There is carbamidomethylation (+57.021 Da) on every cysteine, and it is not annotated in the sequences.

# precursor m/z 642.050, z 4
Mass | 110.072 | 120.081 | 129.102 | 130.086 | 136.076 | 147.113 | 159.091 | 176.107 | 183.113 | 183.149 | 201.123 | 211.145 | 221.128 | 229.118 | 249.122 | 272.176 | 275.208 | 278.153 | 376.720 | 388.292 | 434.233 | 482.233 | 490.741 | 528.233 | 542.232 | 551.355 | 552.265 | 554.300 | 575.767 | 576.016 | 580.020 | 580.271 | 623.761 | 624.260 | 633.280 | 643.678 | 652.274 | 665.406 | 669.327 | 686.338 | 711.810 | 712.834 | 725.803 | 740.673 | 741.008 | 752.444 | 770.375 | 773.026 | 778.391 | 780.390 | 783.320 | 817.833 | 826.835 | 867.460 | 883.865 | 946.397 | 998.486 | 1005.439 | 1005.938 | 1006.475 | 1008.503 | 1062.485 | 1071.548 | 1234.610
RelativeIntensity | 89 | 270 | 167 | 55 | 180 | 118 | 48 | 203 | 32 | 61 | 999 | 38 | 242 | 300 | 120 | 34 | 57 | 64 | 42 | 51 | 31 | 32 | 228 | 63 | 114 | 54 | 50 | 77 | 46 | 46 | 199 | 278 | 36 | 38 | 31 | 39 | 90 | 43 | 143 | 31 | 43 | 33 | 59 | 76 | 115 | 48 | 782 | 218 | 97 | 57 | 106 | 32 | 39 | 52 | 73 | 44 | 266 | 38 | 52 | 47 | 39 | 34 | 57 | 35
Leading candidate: FTPPLEDSCFHYGFN[+0.9840]SNYLKK
ID confidence: 0.95
Explained intensity: 37%
Bond coverage: 12 of 20
Source protein: Epoxide hydrolase 1 (EPHX1, P07099)
Position in protein: 72-92
Observed mass: 2564.171 Da
Order not shown by the fragments: F1-T2, P4-L5, E6-F10, G13-F14, S16-N17
Fragment assignments: Imm-H = 110.072, Imm-F = 120.081, y1-H2O = 129.102, y1-NH3 = 130.086, Imm-Y = 136.076, y1 = 147.113, a2 = 221.128, b2 = 249.122, y2 = 275.208, y6²⁺ = 376.720, y3 = 388.292, y7²⁺ = 434.233, y4 = 551.355, internal-PPLED = 552.265, y19⁴⁺ = 580.020, y19⁴⁺+i = 580.271, y11²⁺ = 686.338, y18³⁺ = 740.673, y18³⁺+i = 741.008, y19³⁺ = 773.026, y7 = 867.460, y16²⁺ = 1005.439, y16²⁺+i = 1005.938, y9 = 1071.548, y10 = 1234.610

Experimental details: Sample organism: Homo sapiens. Sample details: material: FFPE prostate tissue; extract: whole cell protein extract; method: super-SILAC spike-in, SAX fractionation, Q Exactive. Proteins were subjected to digestion with trypsin. For these spectra the fragmentation method was HCD.